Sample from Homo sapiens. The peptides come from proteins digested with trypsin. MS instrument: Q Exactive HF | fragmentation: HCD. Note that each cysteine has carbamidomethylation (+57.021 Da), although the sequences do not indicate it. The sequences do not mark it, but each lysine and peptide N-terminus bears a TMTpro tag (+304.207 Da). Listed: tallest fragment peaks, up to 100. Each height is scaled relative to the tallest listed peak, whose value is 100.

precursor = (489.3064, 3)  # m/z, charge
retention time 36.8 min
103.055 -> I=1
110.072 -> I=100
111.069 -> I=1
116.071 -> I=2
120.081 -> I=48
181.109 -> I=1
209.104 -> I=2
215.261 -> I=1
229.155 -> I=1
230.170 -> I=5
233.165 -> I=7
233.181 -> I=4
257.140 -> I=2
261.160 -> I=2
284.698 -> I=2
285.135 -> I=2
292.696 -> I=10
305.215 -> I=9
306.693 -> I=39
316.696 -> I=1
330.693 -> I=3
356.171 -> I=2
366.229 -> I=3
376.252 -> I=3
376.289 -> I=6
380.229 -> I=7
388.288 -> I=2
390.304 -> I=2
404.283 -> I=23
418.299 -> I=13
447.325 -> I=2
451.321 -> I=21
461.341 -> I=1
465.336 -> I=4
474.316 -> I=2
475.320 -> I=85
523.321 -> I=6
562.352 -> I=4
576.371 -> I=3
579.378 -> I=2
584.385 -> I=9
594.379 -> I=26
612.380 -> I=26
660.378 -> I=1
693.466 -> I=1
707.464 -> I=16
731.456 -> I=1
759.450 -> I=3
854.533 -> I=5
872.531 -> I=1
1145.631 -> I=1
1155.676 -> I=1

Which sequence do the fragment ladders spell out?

Precursor (3+) at m/z 489.3064: neutral mass 1464.897 Da.

y series, read from the C-terminus, starting from water plus a proton (19.018):
y1 451.321: +432.303 = K(+304.21)
y2 594.379: +143.058 = E(+14.02)
y3 707.464: +113.085 = L/I
y4 854.533: +147.069 = F
Delta mass, final y ion to intact peptide (MH+): 611.37 = a gap of unknown composition

b series, read from the N-terminus, starting from a proton (1.007):
b1 404.283: +403.276 = V with the terminal +304.21
b2 475.320: +71.037 = A
b3 612.380: +137.060 = H
b4 759.450: +147.070 = F
b5 872.531: +113.081 = L/I
Subtract the last b ion from the whole peptide (MH+, less water): 575.36 = a gap of unknown composition

For the matched peptide, VAHFLE[Methyl]K, the calculated mass is 1464.895 Da. Telling L from I takes more than these masses.

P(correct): 0.90
Fragment annotation: {"110.072": "imm H", "475.320": "b2", "120.081": "imm F", "306.693": "b3^2+", "594.379": "y2", "612.380": "b3", "404.283": "b1", "451.321": "y1", "707.464": "y3", "584.385": "a3", "305.215": "whole tag", "233.165": "internal FL-CO", "380.229": "b4^2+", "376.289": "a1", "854.533": "y4", "576.371": "y2-H2O", "759.450": "b4", "447.325": "a2", "209.104": "internal AH", "285.135": "internal HF", "261.160": "internal FL", "257.140": "internal HF-CO", "356.171": "internal AHF", "731.456": "a4", "181.109": "internal AH-CO", "872.531": "b5"}